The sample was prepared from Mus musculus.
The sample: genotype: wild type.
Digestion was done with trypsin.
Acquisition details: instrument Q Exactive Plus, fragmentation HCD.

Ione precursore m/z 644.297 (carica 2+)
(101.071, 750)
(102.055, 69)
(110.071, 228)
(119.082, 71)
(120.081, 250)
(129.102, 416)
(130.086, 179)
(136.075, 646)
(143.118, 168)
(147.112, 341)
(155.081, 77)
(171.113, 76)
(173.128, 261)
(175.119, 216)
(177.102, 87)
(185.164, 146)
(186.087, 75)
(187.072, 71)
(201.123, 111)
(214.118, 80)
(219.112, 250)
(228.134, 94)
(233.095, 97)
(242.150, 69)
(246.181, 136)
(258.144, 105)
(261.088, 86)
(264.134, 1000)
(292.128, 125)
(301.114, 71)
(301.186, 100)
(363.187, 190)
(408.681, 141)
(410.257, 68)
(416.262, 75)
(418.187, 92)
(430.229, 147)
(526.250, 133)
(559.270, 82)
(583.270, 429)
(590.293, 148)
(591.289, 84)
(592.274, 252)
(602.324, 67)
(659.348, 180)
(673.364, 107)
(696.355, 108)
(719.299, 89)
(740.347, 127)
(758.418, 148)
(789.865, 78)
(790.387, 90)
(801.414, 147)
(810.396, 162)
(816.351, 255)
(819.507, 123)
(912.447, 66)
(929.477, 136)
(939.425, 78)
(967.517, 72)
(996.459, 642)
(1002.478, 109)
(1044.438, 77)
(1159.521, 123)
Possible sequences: {"(+57.02)-AYGENIGYSEK": "80%"}
Measured neutral mass: 1286.579 Da
Peak identities:
(101.071, 750) (a1)
(102.055, 69) (immonium E)
(110.071, 228) (none)
(119.082, 71) (none)
(120.081, 250) (none)
(129.102, 416) (y1-H2O)
(130.086, 179) (y1-NH3)
(136.075, 646) (immonium Y)
(143.118, 168) (IG-CO internal)
(147.112, 341) (y1)
(155.081, 77) (none)
(171.113, 76) (IG internal)
(173.128, 261) (none)
(175.119, 216) (none)
(177.102, 87) (none)
(185.164, 146) (none)
(186.087, 75) (none)
(187.072, 71) (GE internal)
(201.123, 111) (none)
(214.118, 80) (none)
(219.112, 250) (none)
(228.134, 94) (NI internal)
(233.095, 97) (none)
(242.150, 69) (none)
(246.181, 136) (none)
(258.144, 105) (y2-H2O)
(261.088, 86) (none)
(264.134, 1000) (a2)
(292.128, 125) (b2)
(301.114, 71) (GEN internal)
(301.186, 100) (none)
(363.187, 190) (y3)
(408.681, 141) (none)
(410.257, 68) (none)
(416.262, 75) (none)
(418.187, 92) (none)
(430.229, 147) (none)
(526.250, 133) (y4)
(559.270, 82) (none)
(583.270, 429) (y5)
(590.293, 148) (none)
(591.289, 84) (none)
(592.274, 252) (none)
(602.324, 67) (none)
(659.348, 180) (none)
(673.364, 107) (none)
(696.355, 108) (y6)
(719.299, 89) (none)
(740.347, 127) (none)
(758.418, 148) (none)
(789.865, 78) (none)
(790.387, 90) (none)
(801.414, 147) (none)
(810.396, 162) (y7)
(816.351, 255) (none)
(819.507, 123) (none)
(912.447, 66) (none)
(929.477, 136) (none)
(939.425, 78) (none)
(967.517, 72) (none)
(996.459, 642) (y9)
(1002.478, 109) (none)
(1044.438, 77) (none)
(1159.521, 123) (y10)